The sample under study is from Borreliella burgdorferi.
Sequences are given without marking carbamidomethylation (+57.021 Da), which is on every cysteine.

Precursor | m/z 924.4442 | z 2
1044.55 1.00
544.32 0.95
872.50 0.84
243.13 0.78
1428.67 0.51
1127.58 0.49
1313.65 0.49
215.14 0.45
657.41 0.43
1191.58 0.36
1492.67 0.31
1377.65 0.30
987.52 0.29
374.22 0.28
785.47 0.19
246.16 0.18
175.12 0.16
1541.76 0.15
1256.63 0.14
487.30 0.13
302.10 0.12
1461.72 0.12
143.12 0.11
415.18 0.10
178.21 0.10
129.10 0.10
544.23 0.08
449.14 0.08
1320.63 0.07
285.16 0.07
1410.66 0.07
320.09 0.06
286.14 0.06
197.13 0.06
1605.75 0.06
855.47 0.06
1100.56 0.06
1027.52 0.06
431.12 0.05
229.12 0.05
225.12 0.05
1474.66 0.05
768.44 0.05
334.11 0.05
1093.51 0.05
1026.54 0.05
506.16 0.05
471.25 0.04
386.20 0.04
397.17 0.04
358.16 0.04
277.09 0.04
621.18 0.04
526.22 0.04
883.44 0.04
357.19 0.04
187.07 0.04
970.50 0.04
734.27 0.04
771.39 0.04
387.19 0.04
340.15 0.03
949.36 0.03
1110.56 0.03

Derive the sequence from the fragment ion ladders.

Given a precursor m/z of 924.4442 and a charge of 2+, the neutral mass equals 1846.874 Da.

y series (read from the C-terminus; start 19.018, water plus a proton):
y1 175.12: +156.10 = R
y2 246.16: +71.04 = A
y3 374.22: +128.06 = Q
y4 487.30: +113.08 = L/I
y5 544.32: +57.02 = G
y6 657.41: +113.09 = L/I
y7 785.47: +128.06 = Q
y8 872.50: +87.03 = S
y9 987.52: +115.02 = D
y10 1044.55: +57.03 = G
y11 1191.58: +147.03 = M(+15.99)
y12 1320.63: +129.05 = E
y13 1377.65: +57.02 = G
y14 1492.67: +115.02 = D
y15 1605.75: +113.08 = L/I
Final y -> MH+: 242.13 = a gap that fits E + L/I, or K + N (order open)

Series: b; read from: N-terminus; start: a proton (1.007):
b2 243.13: +242.12 = a gap that fits E + L/I, or K + N (order open)
b4 471.25: +228.12 = a gap that fits D + L/I, or E + V (order open)

Reading, N- to C-terminus: {242.12}LDGEM[+15.9949]GDSQLGLQAR (unresolved stretches are given as masses). Leu and Ile weigh the same, so both are written L.

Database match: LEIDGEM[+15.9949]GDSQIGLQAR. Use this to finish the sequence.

LE accounts for the 242.12 gap (calc. 242.127).
Calculated mass 1846.873 Da; observed 1846.874 Da.

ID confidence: 99%
Peaks accounted for: y1+ 175.12; y2+ 246.16; y3+ 374.22; y4+ 487.30; y5+ 544.32; y6+ 657.41; y7+ 785.47; y8+ 872.50; y9+ 987.52; y10+ 1044.55; y11+ 1191.58; y12+ 1320.63; y13+ 1377.65; y14+ 1492.67; y15+ 1605.75; b2+ 243.13; b4+ 471.25; y3-NH3+ 357.19; y7-NH3+ 768.44; y8-NH3+ 855.47; y9-NH3+ 970.50; y10-H2O+ 1026.54; y10-NH3+ 1027.52; y11-CH4SO+ 1127.58; y12-CH4SO+ 1256.63; y13-CH4SO+ 1313.65; y14-CH4SO+ 1428.67; y15-CH4SO+ 1541.76; b2-H2O+ 225.12; b14-CH4SO+ 1410.66; a2+ 215.14; internal GE 187.07; internal ID 229.12; internal EM[+15.9949] 277.09; internal IDG 286.14; internal DGE 302.10; internal M[+15.9949]GD 320.09; internal GEM[+15.9949] 334.11; internal EID-H2O 340.15; internal EID 358.16; internal SQIG 386.20; internal EIDG 415.18; internal DGEM[+15.9949] 449.14